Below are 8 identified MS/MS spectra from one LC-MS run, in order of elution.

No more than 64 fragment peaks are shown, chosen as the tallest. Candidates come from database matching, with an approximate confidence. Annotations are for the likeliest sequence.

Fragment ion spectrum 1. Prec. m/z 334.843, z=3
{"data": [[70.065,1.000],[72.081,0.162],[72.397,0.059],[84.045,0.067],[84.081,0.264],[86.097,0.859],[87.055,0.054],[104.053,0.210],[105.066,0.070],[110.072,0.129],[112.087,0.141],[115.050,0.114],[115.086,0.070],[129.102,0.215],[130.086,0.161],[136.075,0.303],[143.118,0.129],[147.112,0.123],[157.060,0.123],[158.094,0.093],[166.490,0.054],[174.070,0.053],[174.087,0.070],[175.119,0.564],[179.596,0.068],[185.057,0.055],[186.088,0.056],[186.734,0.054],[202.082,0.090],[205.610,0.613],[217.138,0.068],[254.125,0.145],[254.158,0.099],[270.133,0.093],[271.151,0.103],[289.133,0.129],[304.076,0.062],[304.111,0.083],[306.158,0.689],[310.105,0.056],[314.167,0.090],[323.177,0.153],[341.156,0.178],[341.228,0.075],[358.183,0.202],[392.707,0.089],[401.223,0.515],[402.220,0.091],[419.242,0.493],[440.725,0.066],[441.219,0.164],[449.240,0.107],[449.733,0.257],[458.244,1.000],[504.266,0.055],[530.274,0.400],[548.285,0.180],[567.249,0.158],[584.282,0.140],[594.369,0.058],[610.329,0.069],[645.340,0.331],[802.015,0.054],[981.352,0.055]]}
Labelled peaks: 175.119 -> y1 +R, 306.158 -> y2 +M, 419.242 -> y3 +L, 548.285 -> y4 +E, 645.340 -> y5 +P, 323.177 -> y5^2+, 401.223 -> y6^2+ +R, 458.244 -> y7^2+ +N, 202.082 -> b2 +SN, 358.183 -> b3 +R, 179.596 -> b3^2+, 584.282 -> b5 +PE, 158.094 -> y1-NH3, 289.133 -> y2-NH3, 402.220 -> y3-NH3, 530.274 -> y4-H2O, 314.167 -> y5-H2O^2+, 392.707 -> y6-NH3^2+, 449.240 -> y7-H2O^2+, 449.733 -> y7-NH3^2+, 185.057 -> b2-NH3, 341.156 -> b3-NH3, 567.249 -> b5-NH3, 174.087 -> a2, 271.151 -> internal-NR, 70.065 -> imm P, 84.045 -> imm E-H2O, 86.097 -> imm L/I, 87.055 -> imm N, 104.053 -> imm M, 112.087 -> imm R-NH3
Matches:
- SNRPELMR	confident, 99%
Calculated monoisotopic mass: 1001.5076 Da

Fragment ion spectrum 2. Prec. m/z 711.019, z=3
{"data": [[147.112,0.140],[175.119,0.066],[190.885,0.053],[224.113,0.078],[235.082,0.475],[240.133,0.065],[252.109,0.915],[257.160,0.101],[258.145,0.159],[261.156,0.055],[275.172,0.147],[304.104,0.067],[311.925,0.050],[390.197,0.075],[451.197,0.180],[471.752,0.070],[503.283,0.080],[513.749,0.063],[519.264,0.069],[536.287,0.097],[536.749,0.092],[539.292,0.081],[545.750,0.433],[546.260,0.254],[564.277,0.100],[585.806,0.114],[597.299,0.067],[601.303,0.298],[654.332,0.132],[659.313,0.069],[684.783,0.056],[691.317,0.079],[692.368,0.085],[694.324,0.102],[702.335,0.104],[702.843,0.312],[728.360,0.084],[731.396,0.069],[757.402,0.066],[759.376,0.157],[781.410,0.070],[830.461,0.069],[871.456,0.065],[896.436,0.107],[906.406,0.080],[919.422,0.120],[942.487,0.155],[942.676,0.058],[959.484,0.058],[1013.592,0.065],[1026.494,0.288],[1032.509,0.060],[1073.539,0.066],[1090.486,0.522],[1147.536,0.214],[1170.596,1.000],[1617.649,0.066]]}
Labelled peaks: 175.119 -> y1 +R, 601.303 -> y6, 759.376 -> y8 +GT, 906.406 -> y9 +M(ox), 1090.486 -> y11 +PS, 545.750 -> y11^2+, 757.402 -> b7, 871.456 -> b8 +N, 942.487 -> b9 +A, 471.752 -> b9^2+, 1026.494 -> y11-CH4SO, 513.749 -> y11-CH4SO^2+, 536.749 -> y11-H2O^2+, 728.360 -> y15-H2O^2+
Matches:
- ITKEDAVNAVPSM(ox)GTPTGGNR	fairly confident, 90%
Calculated monoisotopic mass: 2130.0375 Da

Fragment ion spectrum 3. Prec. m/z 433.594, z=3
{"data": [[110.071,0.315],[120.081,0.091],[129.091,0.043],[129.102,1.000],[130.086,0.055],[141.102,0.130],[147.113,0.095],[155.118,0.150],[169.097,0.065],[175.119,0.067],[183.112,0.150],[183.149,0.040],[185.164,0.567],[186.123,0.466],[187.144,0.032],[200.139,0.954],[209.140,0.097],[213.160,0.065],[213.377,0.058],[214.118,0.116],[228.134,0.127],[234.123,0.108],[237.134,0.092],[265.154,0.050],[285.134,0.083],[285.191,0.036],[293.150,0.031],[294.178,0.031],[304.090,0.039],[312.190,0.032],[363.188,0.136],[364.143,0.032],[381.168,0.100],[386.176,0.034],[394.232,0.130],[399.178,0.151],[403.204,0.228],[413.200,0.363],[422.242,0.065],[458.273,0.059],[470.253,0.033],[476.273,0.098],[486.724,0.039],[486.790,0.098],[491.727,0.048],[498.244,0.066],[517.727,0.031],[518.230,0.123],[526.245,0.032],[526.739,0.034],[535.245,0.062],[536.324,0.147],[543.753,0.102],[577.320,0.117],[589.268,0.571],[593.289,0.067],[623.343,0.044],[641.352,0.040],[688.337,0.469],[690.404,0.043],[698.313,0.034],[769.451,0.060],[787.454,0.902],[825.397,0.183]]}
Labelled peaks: 147.113 -> y1 +K, 363.188 -> y3 +SE, 476.273 -> y4 +L, 577.320 -> y5 +T, 690.404 -> y6 +L, 787.454 -> y7 +P, 394.232 -> y7^2+, 458.273 -> y8^2+ +K, 486.790 -> y9^2+ +G, 536.324 -> y10^2+ +V, 228.134 -> b2 +NI, 129.102 -> y1-H2O, 130.086 -> y1-NH3, 769.451 -> y7-H2O, 200.139 -> a2, 285.191 -> internal-VGK, 312.190 -> internal-PLT, 641.352 -> internal-PLTLSE
Matches:
- NIVGKPLTLSEK	confident, 99%
Calculated monoisotopic mass: 1297.7606 Da
Another precursor seems to contribute: LVNFHVADNNR [z=3] - 175.119 -> y1, 213.160 -> b2, 403.204 -> y3, 518.230 -> y4, 589.268 -> y5, 688.337 -> y6, 825.397 -> y7

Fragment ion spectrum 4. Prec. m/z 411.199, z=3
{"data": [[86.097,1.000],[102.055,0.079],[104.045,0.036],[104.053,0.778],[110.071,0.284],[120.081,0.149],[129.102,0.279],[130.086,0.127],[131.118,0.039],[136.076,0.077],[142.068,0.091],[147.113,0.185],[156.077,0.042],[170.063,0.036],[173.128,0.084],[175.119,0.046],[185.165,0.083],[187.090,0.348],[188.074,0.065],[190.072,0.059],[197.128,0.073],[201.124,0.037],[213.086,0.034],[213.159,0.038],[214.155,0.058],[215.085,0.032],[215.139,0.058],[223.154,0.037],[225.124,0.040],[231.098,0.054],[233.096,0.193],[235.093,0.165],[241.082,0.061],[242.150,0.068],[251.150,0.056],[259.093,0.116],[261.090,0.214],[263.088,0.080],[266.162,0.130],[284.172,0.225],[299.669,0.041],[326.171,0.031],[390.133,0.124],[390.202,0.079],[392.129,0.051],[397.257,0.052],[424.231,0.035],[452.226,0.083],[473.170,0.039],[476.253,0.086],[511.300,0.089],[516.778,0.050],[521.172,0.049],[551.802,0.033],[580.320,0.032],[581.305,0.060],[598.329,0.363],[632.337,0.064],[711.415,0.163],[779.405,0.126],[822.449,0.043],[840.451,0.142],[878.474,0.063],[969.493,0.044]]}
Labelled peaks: 147.113 -> y1 +K, 284.172 -> y2 +H, 397.257 -> y3 +I, 511.300 -> y4 +N, 598.329 -> y5 +S, 299.669 -> y5^2+, 711.415 -> y6 +I, 840.451 -> y7 +E, 969.493 -> y8 +E, 263.088 -> b2 +MM, 392.129 -> b3 +E, 521.172 -> b4 +E, 129.102 -> y1-H2O, 130.086 -> y1-NH3, 266.162 -> y2-H2O, 580.320 -> y5-H2O, 581.305 -> y5-NH3, 822.449 -> y7-H2O, 476.253 -> y8-H2O^2+, 235.093 -> a2, 173.128 -> internal-IS-CO, 201.124 -> internal-IS, 223.154 -> internal-IH-CO, 231.098 -> internal-EE-CO, 233.096 -> internal-ME-CO, 241.082 -> internal-EE-H2O, 251.150 -> internal-IH, 259.093 -> internal-EE, 261.090 -> internal-ME, 390.133 -> internal-MEE, 452.226 -> internal-SNIH, 86.097 -> imm L/I, 102.055 -> imm E, 104.053 -> imm M, 110.071 -> imm H
Matches:
- MMEEISNIHK	confident, 99%
Calculated monoisotopic mass: 1230.5737 Da

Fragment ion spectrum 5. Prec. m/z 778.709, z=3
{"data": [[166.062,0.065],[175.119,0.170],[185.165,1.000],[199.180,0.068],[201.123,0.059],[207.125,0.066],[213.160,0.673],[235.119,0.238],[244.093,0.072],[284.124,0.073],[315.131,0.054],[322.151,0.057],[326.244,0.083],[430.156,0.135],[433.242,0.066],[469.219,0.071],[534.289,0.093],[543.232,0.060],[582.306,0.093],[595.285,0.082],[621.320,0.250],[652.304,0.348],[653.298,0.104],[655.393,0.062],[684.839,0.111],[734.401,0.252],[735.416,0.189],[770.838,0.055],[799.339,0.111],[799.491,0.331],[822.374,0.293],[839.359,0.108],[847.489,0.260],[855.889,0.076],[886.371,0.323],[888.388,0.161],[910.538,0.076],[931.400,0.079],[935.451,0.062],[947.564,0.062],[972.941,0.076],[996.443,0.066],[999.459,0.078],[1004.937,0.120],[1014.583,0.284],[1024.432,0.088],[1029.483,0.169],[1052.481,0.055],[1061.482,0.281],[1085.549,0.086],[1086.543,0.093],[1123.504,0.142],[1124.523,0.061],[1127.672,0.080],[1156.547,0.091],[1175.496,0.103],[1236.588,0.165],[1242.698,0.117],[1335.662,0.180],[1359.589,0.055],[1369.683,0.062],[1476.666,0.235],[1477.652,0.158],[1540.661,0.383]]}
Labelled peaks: 175.119 -> y1 +R, 595.285 -> y5, 652.304 -> y6 +G, 799.339 -> y7 +M(ox), 886.371 -> y8 +S, 999.459 -> y9 +I, 1540.661 -> y14, 770.838 -> y14^2+, 839.359 -> y15^2+ +H, 931.400 -> y17^2+ +SP, 1004.937 -> y18^2+ +F, 1061.482 -> y19^2+ +I, 213.160 -> b2 +VI, 326.244 -> b3 +I, 1236.588 -> b11, 1335.662 -> b12 +V, 822.374 -> y8-CH4SO, 1476.666 -> y14-CH4SO, 972.941 -> y18-CH4SO^2+, 1029.483 -> y19-CH4SO^2+, 1052.481 -> y19-H2O^2+, 185.165 -> a2, 201.123 -> internal-IS, 207.125 -> internal-PH-CO, 235.119 -> internal-PH, 322.151 -> internal-SPH, 469.219 -> internal-FSPH
Matches:
- VIIFSPHPDDDVISM(ox)GGTFDR	confident, 99%
Calculated monoisotopic mass: 2333.0998 Da

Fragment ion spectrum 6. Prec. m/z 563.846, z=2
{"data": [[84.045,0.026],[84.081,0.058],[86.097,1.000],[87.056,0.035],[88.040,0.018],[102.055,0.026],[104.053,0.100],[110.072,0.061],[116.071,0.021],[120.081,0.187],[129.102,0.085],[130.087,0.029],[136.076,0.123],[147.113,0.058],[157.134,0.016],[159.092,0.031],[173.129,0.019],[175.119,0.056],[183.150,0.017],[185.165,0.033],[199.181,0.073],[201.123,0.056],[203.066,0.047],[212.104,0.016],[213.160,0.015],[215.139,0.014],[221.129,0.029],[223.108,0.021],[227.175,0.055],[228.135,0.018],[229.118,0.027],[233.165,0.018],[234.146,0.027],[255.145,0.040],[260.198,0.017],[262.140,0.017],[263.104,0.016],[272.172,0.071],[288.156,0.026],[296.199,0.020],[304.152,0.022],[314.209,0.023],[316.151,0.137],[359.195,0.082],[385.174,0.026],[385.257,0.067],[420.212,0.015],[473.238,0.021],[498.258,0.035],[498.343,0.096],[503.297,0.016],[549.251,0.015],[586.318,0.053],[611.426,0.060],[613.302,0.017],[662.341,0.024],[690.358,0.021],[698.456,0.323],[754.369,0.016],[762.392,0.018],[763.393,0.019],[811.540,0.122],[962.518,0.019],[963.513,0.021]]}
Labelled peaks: 175.119 -> y1 +R, 272.172 -> y2 +P, 385.257 -> y3 +I, 498.343 -> y4 +L, 611.426 -> y5 +I, 698.456 -> y6 +S, 811.540 -> y7 +I, 203.066 -> b2 +SD, 316.151 -> b3 +I, 255.145 -> y2-NH3, 498.258 -> b5-H2O, 288.156 -> a3, 173.129 -> internal-IS-CO, 199.181 -> internal-II-CO, 201.123 -> internal-IS, 227.175 -> internal-II, 229.118 -> internal-DI, 296.199 -> internal-IIS-H2O, 314.209 -> internal-IIS, 86.097 -> imm L/I, 88.040 -> imm D
Matches:
- SDIISILIPR	confident, 99%
Calculated monoisotopic mass: 1125.6758 Da

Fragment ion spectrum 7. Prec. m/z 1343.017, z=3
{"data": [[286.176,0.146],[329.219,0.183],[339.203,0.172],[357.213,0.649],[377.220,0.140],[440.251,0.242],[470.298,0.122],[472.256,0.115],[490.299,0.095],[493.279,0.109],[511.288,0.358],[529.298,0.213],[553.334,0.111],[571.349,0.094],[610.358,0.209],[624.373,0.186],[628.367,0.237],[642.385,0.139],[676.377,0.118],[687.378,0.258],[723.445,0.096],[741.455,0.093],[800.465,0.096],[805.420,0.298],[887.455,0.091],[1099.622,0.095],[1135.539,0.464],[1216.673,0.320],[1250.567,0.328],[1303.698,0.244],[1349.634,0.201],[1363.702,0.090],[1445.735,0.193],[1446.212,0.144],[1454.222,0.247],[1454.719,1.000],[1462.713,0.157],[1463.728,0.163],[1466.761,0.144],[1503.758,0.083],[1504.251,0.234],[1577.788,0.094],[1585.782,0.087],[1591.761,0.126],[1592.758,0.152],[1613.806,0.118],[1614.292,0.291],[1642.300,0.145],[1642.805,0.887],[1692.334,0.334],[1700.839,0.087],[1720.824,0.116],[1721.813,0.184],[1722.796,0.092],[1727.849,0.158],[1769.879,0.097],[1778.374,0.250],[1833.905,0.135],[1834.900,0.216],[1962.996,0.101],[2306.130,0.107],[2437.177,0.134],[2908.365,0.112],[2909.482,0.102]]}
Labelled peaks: 490.299 -> y4, 676.377 -> y5 +W, 805.420 -> y6 +E, 1135.539 -> y9 +TND, 1250.567 -> y10 +D, 1349.634 -> y11 +V, 286.176 -> b3 +ITA, 357.213 -> b4 +A, 470.298 -> b5 +I, 571.349 -> b6 +T, 642.385 -> b7 +A, 741.455 -> b8 +V, 339.203 -> b4-H2O, 553.334 -> b6-H2O, 624.373 -> b7-H2O, 723.445 -> b8-H2O, 1099.622 -> b12-H2O, 329.219 -> a4, 472.256 -> internal-VPQF
Matches:
- ITAAITAVGGYVPQFVLTNKMLEEMVDTNDEWITTR	fairly confident, 90%
Calculated monoisotopic mass: 4026.0118 Da

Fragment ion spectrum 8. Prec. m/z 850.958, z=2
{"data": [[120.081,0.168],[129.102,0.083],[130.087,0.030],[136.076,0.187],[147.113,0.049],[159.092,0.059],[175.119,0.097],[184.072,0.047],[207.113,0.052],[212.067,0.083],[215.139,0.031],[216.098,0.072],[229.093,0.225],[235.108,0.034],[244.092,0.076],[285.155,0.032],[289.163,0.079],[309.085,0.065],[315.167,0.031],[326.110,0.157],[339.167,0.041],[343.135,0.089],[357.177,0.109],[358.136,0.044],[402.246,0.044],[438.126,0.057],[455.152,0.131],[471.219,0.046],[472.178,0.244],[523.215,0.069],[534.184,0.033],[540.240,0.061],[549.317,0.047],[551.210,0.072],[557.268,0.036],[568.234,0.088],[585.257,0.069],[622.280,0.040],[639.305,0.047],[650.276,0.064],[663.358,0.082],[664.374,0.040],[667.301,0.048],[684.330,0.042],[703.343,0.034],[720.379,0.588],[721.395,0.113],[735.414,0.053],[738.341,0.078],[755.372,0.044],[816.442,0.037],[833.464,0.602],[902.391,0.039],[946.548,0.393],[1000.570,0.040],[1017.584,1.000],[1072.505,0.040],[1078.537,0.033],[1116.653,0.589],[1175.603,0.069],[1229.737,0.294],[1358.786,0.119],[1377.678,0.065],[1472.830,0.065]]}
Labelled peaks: 175.119 -> y1 +R, 289.163 -> y2 +N, 402.246 -> y3 +I, 549.317 -> y4 +F, 663.358 -> y5 +N, 720.379 -> y6 +G, 833.464 -> y7 +L, 946.548 -> y8 +I, 1017.584 -> y9 +A, 1116.653 -> y10 +V, 1229.737 -> y11 +L, 1358.786 -> y12 +E, 1472.830 -> y13 +N, 229.093 -> b2 +NN, 343.135 -> b3 +N, 472.178 -> b4 +E, 684.330 -> b6 +LV, 755.372 -> b7 +A, 816.442 -> y7-NH3, 212.067 -> b2-NH3, 326.110 -> b3-NH3, 455.152 -> b4-NH3, 568.234 -> b5-NH3, 667.301 -> b6-NH3, 738.341 -> b7-NH3, 216.098 -> internal-NE-CO, 244.092 -> internal-NE, 285.155 -> internal-LGN, 339.167 -> internal-NEL-H2O, 357.177 -> internal-NEL, 358.136 -> internal-NNE, 471.219 -> internal-NNEL, 120.081 -> imm F
Matches:
- NNNELVAILGNFINR	confident, 99%
Calculated monoisotopic mass: 1699.9006 Da

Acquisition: Sample: Maribacter sp. MAR_2009_72. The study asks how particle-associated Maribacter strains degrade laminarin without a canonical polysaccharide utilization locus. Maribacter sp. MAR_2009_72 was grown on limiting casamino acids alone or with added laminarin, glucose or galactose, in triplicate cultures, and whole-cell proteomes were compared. Sample details: strain: MAR_2009_72 (DSM 29384); material: cells; medium: HaHa_100V with 0.3 g/L casamino acids; treatment: galactose; dose: 2 g/L; time: harvest at OD600 0.25. The proteins underwent trypsin digestion. Tandem mass spectra were obtained on Q Exactive HF by means of HCD fragmentation.